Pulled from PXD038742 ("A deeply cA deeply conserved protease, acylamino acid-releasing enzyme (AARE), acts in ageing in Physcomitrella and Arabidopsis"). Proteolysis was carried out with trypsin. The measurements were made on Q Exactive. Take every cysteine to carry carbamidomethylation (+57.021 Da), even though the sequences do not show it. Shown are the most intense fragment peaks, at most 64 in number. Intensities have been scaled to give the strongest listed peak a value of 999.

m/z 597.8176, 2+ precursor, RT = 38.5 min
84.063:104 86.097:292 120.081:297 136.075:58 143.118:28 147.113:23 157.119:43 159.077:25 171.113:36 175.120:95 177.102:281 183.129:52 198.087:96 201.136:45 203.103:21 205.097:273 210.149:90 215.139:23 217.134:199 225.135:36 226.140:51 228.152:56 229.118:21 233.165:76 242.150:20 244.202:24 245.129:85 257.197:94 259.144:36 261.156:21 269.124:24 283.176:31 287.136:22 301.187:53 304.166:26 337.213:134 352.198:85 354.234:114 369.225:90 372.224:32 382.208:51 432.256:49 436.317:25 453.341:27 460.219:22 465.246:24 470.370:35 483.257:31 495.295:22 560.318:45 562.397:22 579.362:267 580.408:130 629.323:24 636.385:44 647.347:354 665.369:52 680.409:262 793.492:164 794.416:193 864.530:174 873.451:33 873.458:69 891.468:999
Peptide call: GFVPFSQVSAR (secure)
Chemical formula: C55H83N15O15
Theoretical neutral mass: 1193.6193 Da
Precursor error: +1.1 ppm
Share of listed intensity explained: 48%
Neutral mass: 1193.621 Da
Order not fixed by the main ion series: G1-F2, V8-A10
Identified fragments:
- 120.081: F immonium
- 159.077: int SA
- 175.120: y1
- 177.102: a2
- 205.097: b2
- 217.134: int PF-CO
- 245.129: int PF
- 304.166: b3
- 432.256: y4
- 460.219: int PFSQ
- 560.318: y5
- 647.347: y6
- 794.416: y7
- 873.458: y8-H2O
- 891.468: y8